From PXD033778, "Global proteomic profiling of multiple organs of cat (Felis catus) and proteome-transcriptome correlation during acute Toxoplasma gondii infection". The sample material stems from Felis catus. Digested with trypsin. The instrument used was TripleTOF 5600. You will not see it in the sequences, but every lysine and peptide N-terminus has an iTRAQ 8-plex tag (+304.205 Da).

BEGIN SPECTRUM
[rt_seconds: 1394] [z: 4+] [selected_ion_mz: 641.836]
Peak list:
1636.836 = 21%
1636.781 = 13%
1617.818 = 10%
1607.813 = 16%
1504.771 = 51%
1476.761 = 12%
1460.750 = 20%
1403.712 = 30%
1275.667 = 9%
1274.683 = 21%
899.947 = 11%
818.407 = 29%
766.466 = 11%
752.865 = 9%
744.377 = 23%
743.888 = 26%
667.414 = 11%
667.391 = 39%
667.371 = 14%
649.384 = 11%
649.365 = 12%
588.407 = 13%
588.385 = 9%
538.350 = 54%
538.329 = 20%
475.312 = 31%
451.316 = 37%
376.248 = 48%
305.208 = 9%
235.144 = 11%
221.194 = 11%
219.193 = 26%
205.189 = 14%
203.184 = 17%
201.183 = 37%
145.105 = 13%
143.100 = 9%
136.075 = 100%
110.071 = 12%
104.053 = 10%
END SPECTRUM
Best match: AVIHYRDDETMYVESK
Probability correct: 0.99
PTMs: only the fixed ones | Intensity explained: 64% | Cleavages seen: 11 of 15 | Source protein: Arp2/3 complex 34 kDa subunit (ARPC2, A0ABI7YXA9) | Stretches of unproven order: H4-D8
Identified fragments: 104.053 = M immonium, 110.071 = H immonium, 136.075 = Y immonium, 376.248 = b1, 451.316 = y1, 475.312 = b2, 538.350 = y2, 588.407 = b3, 649.384 = y3-H2O, 667.391 = y3, 743.888 = b10-H2O++, 744.377 = b10-NH3++, 766.466 = y4, 818.407 = b11++, 899.947 = b12++, 1274.683 = b8, 1403.712 = b9, 1504.771 = b10, 1617.818 = b11-H2O